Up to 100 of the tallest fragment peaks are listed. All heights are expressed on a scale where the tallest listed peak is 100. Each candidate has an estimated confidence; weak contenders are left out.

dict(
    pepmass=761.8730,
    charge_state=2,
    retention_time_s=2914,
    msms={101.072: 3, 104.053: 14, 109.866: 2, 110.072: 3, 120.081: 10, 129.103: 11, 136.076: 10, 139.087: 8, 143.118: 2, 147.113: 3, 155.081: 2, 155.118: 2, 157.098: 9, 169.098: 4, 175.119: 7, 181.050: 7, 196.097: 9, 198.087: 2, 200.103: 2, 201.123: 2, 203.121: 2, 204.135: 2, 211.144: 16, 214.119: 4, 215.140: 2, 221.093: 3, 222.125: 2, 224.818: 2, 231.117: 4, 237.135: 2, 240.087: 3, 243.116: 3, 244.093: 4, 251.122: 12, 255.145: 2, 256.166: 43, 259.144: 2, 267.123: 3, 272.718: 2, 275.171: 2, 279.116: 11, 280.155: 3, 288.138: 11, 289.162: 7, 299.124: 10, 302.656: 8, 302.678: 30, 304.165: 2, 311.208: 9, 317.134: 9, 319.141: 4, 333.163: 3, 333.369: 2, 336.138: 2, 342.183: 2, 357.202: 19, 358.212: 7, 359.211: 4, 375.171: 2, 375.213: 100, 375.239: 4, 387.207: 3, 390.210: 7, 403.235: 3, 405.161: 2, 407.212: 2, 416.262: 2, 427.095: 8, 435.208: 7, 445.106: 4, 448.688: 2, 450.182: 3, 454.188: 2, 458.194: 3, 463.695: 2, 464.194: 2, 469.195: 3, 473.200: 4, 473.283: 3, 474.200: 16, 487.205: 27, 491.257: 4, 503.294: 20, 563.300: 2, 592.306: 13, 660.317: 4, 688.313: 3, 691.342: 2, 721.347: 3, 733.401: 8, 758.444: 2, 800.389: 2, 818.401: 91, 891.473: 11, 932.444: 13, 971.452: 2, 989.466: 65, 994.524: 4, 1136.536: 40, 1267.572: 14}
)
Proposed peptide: VGVMFGNPETTTGGR [99%]
Modifications: none | Elemental formula: C64H103N19O22S | Theoretical neutral mass: 1521.7246 Da | Error: +4.5 ppm | Explained intensity: 48% | Bond coverage: 12 of 14 | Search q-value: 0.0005 | Stretches of unproven order: V1-G2
Fragment matches: Imm-M = 104.053; Imm-F = 120.081; a2 = 129.103; b2-H2O = 139.087; b2 = 157.098; y1 = 175.119; internal VM-CO = 203.121; internal VM = 231.117; internal MF-CO = 251.122; b3 = 256.166; internal MF = 279.116; internal GVM = 288.138; y3 = 289.162; internal FGN = 319.141; internal MFG = 336.138; a4 = 359.211; b4 = 387.207; y4 = 390.210; internal GVMF = 435.208; internal MFGN = 450.182; y5 = 491.257; y6 = 592.306; b7-NH3 = 688.313; y7 = 721.347; y8-H2O = 800.389; y8 = 818.401; y9 = 932.444; y10-H2O = 971.452; y10 = 989.466; y11 = 1136.536; y12 = 1267.572

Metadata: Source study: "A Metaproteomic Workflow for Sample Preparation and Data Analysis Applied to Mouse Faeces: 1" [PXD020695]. Experimental condition: organism: mouse gut metagenome; material: faeces. Proteolytic enzyme: trypsin. Fragment spectra were generated by HCD and measured on Q Exactive HF.